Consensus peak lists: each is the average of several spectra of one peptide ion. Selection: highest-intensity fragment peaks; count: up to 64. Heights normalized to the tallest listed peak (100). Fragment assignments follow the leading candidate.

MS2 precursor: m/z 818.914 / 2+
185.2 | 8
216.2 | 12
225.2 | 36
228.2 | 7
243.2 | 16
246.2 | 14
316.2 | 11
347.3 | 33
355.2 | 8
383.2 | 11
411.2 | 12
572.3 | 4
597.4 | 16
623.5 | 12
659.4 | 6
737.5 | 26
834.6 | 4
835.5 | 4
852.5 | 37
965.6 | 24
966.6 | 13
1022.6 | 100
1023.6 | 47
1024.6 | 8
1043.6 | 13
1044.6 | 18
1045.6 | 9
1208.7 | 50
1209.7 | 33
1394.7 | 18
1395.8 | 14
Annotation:
y9+: 1022.6
y10+: 1208.7
y9+ M+1: 1023.6
y7+: 852.5
b2-H2O+: 225.2
y10+ M+1: 1209.7
y3+: 347.3
y6+: 737.5
y8+: 965.6
y12+: 1394.7
b2+: 243.2
b5-H2O+: 597.4
y12+ M+1: 1395.8
y2+: 246.2
y8+ M+1: 966.6
b4-H2O+: 411.2
y5+: 623.5
y2-H2O+: 228.2
y7-H2O+: 834.6
Peptide candidates:
1) ELGEWGLDNYLTVK [very strong]
Formula: C75H113N17O24
Matched intensity: 82%
Cleavages seen: 9 of 13
Species: Zea mays
Order not fixed by the main ion series: E1-L2, G3-E4, Y10-L11, V13-K14

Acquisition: Source species: Zea mays. Fragmented by HCD. Fragment masses are of low resolution, good to about 0.5 m/z.